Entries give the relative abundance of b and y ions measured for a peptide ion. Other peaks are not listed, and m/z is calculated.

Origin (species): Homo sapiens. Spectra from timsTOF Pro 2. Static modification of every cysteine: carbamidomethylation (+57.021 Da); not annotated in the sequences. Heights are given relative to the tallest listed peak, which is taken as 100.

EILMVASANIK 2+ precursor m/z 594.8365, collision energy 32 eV
243.134/18 <b2>; 260.197/29 <y2>; 356.218/33 <b3>
374.240/13 <y3>; 445.277/9 <y4>; 487.258/19 <b4>
532.309/37 <y5>; 586.327/24 <b5>; 603.346/82 <y6>
657.364/35 <b6>; 702.414/100 <y7>; 833.455/81 <y8>
929.476/7 <b9>; 946.539/57 <y9>

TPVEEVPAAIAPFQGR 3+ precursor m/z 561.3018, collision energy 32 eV
232.140/16 <y2>; 298.176/18 <b3>; 302.664/19 <y5++>
360.199/22 <y3>; 427.219/31 <b4>; 507.267/60 <y4>
556.261/39 <b5>; 604.320/100 <y5>; 628.343/15 <y12++>
655.330/69 <b6>; 675.357/44 <y6>; 752.383/12 <b7>
788.441/17 <y7>; 823.420/26 <b8>; 894.457/8 <b9>
930.516/5 <y9>; 1007.541/17 <b10>; 1027.568/8 <y10>

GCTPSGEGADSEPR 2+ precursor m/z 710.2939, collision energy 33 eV
319.107/51 <b3>; 401.214/16 <y3>; 488.246/66 <y4>
560.213/52 <b6>; 603.273/100 <y5>; 674.310/42 <y6>
731.332/84 <y7>; 817.315/29 <b9>; 860.374/15 <y8>
917.396/15 <y9>; 1004.428/38 <y10>; 1019.373/15 <b11>
1101.481/88 <y11>; 1202.528/30 <y12>

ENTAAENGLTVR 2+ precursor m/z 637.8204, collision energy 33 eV
244.093/30 <b2>; 274.187/28 <y2>; 345.140/64 <b3>
375.235/63 <y3>; 416.178/41 <b4>; 487.215/36 <b5>
488.319/34 <y4>; 545.341/46 <y5>; 616.257/45 <b6>
659.383/69 <y6>; 730.300/45 <b7>; 788.426/100 <y7>
859.463/88 <y8>; 930.500/69 <y9>; 1031.548/29 <y10>

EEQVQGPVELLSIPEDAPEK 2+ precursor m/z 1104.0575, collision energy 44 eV
373.208/77 <y3>; 387.151/79 <b3>; 444.245/35 <y4>
486.219/28 <b4>; 559.272/27 <y5>; 614.278/100 <b5>
671.299/35 <b6>; 688.315/59 <y6>; 785.368/94 <y7>
867.421/12 <b8>; 898.452/12 <y8>; 985.484/13 <y9>
1109.547/57 <b10>; 1222.631/56 <b11>

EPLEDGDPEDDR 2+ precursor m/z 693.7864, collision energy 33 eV
290.146/19 <y2>; 405.173/13 <y3>; 469.229/15 <b4>
534.215/17 <y4>; 631.268/100 <y5>; 746.295/32 <y6>
756.305/11 <b7>; 803.317/38 <y7>; 918.344/27 <y8>
1047.386/17 <y9>